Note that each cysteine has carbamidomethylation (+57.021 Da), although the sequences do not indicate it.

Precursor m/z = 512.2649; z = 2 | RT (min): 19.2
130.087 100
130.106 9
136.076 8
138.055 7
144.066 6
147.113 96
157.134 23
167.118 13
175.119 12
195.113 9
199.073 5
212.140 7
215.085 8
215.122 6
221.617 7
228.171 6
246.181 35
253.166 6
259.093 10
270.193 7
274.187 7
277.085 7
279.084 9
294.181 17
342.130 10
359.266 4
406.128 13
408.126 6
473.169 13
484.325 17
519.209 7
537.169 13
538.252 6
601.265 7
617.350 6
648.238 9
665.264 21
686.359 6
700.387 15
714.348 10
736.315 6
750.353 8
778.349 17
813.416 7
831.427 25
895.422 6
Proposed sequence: KMM(+15.99)EEIVK
Estimated confidence: favoured, 70%
Also possible: KM(+15.99)MEEIVK - outside chance, 30%
Protein's organism: Equus caballus
Observed mass: 1022.515 Da
Fragment assignments for the first candidate: 130.087 = y1-NH3, 147.113 = y1, 228.171 = y2-H2O, 246.181 = y2, 259.093 = int(EE), 277.085 = int(M(+15.99)E), 279.084 = int(MM(+15.99)), 359.266 = y3, 406.128 = int(M(+15.99)EE), 408.126 = int(MM(+15.99)E), 519.209 = int(M(+15.99)EEI), 537.169 = int(MM(+15.99)EE), 601.265 = b5-CH4SO, 617.350 = y5, 648.238 = b5-NH3, 665.264 = b5, 700.387 = y6-CH4SO, 714.348 = b6-CH4SO, 750.353 = a6, 778.349 = b6, 813.416 = b7-CH4SO, 831.427 = y7-CH4SO, 895.422 = y7

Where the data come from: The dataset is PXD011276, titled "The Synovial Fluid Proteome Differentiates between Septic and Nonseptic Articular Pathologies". Sample organism: Equus caballus. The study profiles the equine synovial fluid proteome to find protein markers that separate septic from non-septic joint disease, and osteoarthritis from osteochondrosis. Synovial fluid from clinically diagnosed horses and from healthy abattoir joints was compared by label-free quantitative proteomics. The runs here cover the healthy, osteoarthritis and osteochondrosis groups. The sample: material: synovial fluid; health: osteoarthritis; extract: ProteoMiner low-abundance protein enrichment, on-bead tryptic digest. Proteins were proteolysed with trypsin. Recorded on Q Exactive.